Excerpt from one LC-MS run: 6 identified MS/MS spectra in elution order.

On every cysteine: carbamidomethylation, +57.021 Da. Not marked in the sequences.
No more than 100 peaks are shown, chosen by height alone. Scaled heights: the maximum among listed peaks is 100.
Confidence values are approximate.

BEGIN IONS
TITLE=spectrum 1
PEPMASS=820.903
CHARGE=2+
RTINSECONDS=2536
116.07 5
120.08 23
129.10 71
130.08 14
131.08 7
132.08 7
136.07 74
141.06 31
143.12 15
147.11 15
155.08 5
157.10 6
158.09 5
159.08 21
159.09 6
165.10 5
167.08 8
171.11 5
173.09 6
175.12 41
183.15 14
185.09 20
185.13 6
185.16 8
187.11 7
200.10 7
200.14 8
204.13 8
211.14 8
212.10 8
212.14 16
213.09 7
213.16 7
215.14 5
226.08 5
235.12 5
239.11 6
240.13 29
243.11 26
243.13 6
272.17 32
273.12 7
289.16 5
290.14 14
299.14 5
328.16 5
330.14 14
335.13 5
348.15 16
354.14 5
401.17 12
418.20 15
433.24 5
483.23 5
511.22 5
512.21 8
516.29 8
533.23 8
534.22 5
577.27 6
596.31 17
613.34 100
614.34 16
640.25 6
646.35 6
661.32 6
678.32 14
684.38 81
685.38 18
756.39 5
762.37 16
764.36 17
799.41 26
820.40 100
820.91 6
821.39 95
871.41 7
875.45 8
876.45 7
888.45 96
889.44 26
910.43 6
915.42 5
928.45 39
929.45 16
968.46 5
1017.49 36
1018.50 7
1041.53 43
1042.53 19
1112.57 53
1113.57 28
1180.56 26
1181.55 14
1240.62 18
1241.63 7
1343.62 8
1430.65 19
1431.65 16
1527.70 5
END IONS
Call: SANQQALEDAPPFPR
Probability correct: 0.99
Not ruled out: none in contention
Peak identities: immonium F = 120.08, a2 = 131.08, b2-H2O = 141.06, y1-NH3 = 158.09, b2 = 159.08, y1 = 175.12, y2 = 272.17, b3 = 273.12, int(QQA) = 328.16, b4 = 401.17, b5-NH3 = 512.21, y4 = 516.29, y5-NH3 = 596.31, y5 = 613.34, y5 isotope = 614.34, y6 = 684.38, y6 isotope = 685.38, y7 = 799.41, y8-H2O = 910.43, y8 = 928.45, y8 isotope = 929.45, y9 = 1041.53, y9 isotope = 1042.53, y10 = 1112.57, y10 isotope = 1113.57, y11 = 1240.62, y11 isotope = 1241.63

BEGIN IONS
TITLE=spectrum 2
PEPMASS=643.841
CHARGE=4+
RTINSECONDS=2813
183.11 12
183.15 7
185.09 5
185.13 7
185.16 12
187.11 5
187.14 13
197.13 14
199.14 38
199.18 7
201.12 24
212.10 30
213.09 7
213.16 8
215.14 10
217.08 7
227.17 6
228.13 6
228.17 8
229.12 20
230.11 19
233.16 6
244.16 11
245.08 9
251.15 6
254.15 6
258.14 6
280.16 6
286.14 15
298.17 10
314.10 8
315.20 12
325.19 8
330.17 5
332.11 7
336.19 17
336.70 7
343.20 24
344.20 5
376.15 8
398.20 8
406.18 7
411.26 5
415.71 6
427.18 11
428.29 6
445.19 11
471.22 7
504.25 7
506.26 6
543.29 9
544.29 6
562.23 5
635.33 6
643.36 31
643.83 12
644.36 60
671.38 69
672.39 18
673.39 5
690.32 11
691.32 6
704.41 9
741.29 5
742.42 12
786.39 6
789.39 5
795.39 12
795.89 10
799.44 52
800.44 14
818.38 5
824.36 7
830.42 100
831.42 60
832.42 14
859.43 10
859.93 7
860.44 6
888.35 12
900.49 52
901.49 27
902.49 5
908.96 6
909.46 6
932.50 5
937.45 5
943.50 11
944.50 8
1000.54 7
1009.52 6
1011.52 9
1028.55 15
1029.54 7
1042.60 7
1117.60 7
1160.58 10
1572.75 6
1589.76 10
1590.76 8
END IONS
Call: VVLDESIVKPDYWQTGAPSRPSK
Probability correct: 0.90
Not ruled out: none in contention
Peak identities: b2 = 199.14, int(TGA-H2O) = 212.10, int(TGA) = 230.11, int(DES-H2O) = 314.10, int(ESI) = 330.17, int(DES) = 332.11, y6++ = 336.19, y6++ isotope = 336.70, int(PDY) = 376.15, int(SIVK) = 428.29, int(LDES) = 445.19, int(KPDY) = 504.25, y10-NH3++ = 506.26, int(PDYW) = 562.23, y6 = 671.38, y6 isotope = 672.39, y6 2nd isotope = 673.39, y7 = 742.42, y14-H2O++ = 786.39, y14++ = 795.39, y14++ isotope = 795.89, y8 = 799.44, y8 isotope = 800.44, y15++ = 859.43, y15++ isotope = 859.93, y15++ 2nd isotope = 860.44, y9 = 900.49, y9 isotope = 901.49, y9 2nd isotope = 902.49, y16++ = 908.96, y16++ isotope = 909.46, y10-NH3 = 1011.52, y10 = 1028.55, y14-NH3 = 1572.75, y14 = 1589.76, y14 isotope = 1590.76

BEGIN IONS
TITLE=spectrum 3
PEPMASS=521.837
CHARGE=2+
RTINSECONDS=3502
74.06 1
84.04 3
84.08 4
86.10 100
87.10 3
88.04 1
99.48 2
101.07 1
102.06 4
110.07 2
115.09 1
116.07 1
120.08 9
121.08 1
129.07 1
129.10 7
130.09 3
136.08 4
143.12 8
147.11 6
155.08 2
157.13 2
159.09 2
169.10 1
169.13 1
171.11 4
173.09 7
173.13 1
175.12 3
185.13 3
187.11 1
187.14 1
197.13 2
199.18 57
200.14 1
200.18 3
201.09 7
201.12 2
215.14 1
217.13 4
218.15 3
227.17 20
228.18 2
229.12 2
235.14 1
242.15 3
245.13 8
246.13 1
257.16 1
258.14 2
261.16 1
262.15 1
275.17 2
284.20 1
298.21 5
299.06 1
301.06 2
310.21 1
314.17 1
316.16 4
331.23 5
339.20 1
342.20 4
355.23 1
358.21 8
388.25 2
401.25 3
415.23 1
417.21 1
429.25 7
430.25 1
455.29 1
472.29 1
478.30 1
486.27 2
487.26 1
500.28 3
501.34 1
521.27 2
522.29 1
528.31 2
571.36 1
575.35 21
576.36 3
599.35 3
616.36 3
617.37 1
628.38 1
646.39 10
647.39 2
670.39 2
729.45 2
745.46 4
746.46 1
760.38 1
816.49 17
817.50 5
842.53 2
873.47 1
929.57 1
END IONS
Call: LIAVAPFLAK
Probability correct: 0.99
Not ruled out: none in contention
Peak identities: immonium K-NH3 = 84.08, immonium L/I = 86.10, immonium L/I isotope = 87.10, immonium F = 120.08, immonium F isotope = 121.08, y1-H2O = 129.10, y1-NH3 = 130.09, int(AV-CO) = 143.12, y1 = 147.11, int(IA-CO) = 157.13, int(AP) = 169.10, int(AV) = 171.11, int(IA) = 185.13, a2 = 199.18, y2-H2O = 200.14, a2 isotope = 200.18, y2-NH3 = 201.12, int(PF-CO) = 217.13, y2 = 218.15, b2 = 227.17, b2 isotope = 228.18, int(AVA) = 242.15, int(PF) = 245.13, int(PF) isotope = 246.13, int(FL) = 261.16, int(IAV) = 284.20, b3 = 298.21, int(APF) = 316.16, y3 = 331.23, int(AVAP) = 339.20, int(IAVA) = 355.23, int(PFL) = 358.21, int(VAPF) = 415.23, int(APFL) = 429.25, int(APFL) isotope = 430.25, y4 = 478.30, y5 = 575.35, y5 isotope = 576.36, y6 = 646.39, y6 isotope = 647.39, y7 = 745.46, y7 isotope = 746.46, y8 = 816.49, y8 isotope = 817.50, y9 = 929.57

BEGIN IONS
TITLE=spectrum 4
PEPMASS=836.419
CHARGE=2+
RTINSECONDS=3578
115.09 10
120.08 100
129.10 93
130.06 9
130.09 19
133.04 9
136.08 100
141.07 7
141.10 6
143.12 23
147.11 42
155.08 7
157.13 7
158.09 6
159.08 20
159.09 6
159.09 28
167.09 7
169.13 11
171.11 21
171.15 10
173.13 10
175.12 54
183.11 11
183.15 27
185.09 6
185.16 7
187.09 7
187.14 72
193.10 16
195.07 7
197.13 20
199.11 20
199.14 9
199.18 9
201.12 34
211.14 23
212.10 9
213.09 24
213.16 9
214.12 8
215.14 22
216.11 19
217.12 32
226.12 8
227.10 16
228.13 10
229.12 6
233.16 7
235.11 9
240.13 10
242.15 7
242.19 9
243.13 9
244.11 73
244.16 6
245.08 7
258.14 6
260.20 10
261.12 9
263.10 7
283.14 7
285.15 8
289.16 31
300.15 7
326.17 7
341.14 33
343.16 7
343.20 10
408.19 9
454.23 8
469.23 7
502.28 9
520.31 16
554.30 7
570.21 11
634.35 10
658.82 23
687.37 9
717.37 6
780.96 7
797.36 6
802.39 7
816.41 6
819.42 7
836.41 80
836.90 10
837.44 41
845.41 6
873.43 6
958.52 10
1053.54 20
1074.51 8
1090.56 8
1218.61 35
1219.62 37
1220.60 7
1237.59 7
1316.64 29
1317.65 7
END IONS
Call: IPDQPTFADLGLDNR
Probability correct: 0.99
Not ruled out: none in contention
Peak identities: immonium F = 120.08, y1-NH3 = 158.09, y1 = 175.12, a2 = 183.15, b2 = 211.14, y2 = 289.16, b3 = 326.17, b4 = 454.23, y6 = 687.37, y7 = 802.39, precursor++ = 836.41, y8 = 873.43, y11 = 1218.61, y11 isotope = 1219.62

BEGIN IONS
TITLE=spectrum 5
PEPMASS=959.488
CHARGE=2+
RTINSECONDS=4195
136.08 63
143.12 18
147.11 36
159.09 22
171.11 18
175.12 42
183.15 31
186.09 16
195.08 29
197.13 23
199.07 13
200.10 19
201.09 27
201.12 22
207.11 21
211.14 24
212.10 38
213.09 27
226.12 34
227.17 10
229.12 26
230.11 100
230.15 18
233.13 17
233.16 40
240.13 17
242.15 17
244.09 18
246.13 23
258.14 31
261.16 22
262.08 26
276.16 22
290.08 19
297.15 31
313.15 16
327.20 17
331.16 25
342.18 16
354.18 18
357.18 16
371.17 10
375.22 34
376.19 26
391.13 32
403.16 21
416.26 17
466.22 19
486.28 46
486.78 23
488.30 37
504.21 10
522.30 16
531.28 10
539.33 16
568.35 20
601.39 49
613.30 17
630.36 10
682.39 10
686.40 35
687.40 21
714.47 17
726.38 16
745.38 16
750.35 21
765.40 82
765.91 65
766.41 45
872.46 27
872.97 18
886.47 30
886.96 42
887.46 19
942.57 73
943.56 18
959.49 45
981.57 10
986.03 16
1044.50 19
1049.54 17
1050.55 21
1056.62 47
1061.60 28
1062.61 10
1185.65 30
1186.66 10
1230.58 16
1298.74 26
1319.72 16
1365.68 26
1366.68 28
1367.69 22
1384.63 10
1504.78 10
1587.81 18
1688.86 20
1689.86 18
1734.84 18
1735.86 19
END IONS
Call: TQTCELENPMILLVEK
Probability correct: 0.99
Not ruled out: none in contention
Peak identities: y1 = 147.11, b2-H2O = 212.10, b2-NH3 = 213.09, b2 = 230.11, y2-H2O = 258.14, y2 = 276.16, b3-H2O = 313.15, b3 = 331.16, int(PMI) = 342.18, int(LEN) = 357.18, y3 = 375.22, int(TCE) = 391.13, int(CEL) = 403.16, y4 = 488.30, int(TCEL) = 504.21, int(PMILL) = 568.35, y5 = 601.39, y6 = 714.47, y8 = 942.57, y9 = 1056.62, y10 = 1185.65, y10 isotope = 1186.66, y11 = 1298.74, y13 = 1587.81, y14 = 1688.86, y14 isotope = 1689.86

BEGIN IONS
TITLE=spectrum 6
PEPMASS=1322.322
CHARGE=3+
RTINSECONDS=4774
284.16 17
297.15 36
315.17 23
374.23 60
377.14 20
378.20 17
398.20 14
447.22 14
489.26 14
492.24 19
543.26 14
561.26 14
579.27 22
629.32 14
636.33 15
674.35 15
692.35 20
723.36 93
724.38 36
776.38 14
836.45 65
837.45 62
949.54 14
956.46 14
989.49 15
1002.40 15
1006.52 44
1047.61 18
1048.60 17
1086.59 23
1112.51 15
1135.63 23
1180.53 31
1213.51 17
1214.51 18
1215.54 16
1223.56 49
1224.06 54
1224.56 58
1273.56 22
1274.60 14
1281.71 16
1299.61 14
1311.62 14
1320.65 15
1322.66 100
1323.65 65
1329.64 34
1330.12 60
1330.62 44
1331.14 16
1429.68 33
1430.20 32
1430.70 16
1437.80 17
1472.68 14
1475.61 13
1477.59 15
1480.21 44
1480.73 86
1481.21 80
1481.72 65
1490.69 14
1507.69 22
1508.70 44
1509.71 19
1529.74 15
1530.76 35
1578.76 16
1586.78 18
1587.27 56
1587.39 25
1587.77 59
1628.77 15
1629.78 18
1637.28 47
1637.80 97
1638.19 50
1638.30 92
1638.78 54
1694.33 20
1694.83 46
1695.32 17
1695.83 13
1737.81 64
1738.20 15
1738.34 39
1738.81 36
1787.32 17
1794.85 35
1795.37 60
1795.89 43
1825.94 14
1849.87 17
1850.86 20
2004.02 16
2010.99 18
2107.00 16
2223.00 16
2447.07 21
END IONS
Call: TYLNSLTNVTSIIVSHDSGLLNDCCTHILSFDNLK
Probability correct: 0.99
Not ruled out: none in contention
Peak identities: int(LNS-H2O) = 297.15, int(LNS) = 315.17, y3 = 374.23, int(FDN) = 377.14, b3 = 378.20, y4 = 489.26, b4 = 492.24, b5-H2O = 561.26, b5 = 579.27, y5 = 636.33, y11++ = 674.35, b6 = 692.35, y6 = 723.36, b7-NH3 = 776.38, y7 = 836.45, y7 isotope = 837.45, y8 = 949.54, b9-NH3 = 989.49, b9 = 1006.52, y9 = 1086.59, y21++ = 1223.56, y21++ isotope = 1224.06, y21++ 2nd isotope = 1224.56, y23-H2O++ = 1320.65, y23++ = 1329.64, y25++ = 1429.68, y26++ = 1480.21, y12-NH3 = 1490.69, y12 = 1507.69, b27++ = 1508.70, y27++ = 1529.74, y28++ = 1586.78, y28++ isotope = 1587.27, y28++ 2nd isotope = 1587.77, y29-NH3++ = 1628.77, y29++ = 1637.28, b32-H2O++ = 1787.32, y15 = 1849.87, y18 = 2107.00

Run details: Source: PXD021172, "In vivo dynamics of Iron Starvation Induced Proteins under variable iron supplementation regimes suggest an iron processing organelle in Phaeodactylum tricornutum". Organism of origin: Phaeodactylum tricornutum. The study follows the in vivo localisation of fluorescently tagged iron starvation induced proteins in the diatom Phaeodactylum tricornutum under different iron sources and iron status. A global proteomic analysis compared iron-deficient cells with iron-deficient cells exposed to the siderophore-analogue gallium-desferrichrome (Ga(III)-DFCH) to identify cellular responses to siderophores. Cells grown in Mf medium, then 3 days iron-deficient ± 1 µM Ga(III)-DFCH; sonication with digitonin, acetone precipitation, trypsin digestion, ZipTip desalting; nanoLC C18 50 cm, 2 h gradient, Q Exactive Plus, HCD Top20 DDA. Sample details: material: cells. Proteolysis was carried out with trypsin. The measurements were made on Q Exactive Plus.